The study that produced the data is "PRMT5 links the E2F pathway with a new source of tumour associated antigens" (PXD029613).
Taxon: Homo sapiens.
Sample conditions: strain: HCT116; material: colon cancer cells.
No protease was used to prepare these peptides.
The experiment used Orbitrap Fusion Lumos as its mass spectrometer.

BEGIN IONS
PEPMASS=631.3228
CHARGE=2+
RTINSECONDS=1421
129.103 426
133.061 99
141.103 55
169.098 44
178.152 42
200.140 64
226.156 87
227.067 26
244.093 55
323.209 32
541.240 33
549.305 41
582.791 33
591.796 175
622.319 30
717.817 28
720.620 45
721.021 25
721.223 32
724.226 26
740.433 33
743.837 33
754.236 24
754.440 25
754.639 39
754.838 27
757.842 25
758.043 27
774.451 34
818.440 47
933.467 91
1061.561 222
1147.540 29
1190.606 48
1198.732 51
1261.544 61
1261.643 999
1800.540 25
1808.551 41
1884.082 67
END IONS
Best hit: AEKDDDLKRTA, probable, 90%
Modifications: none
Backbone bonds with an ion: 4 of 10
Protein's organism: Homo sapiens
Measured neutral mass: 1260.631 Da
Assigned peaks: 622.32 -> prec-H2O^2+, 818.44 -> y7, 933.47 -> y8, 1061.56 -> y9, 1190.61 -> y10, 1261.64 -> prec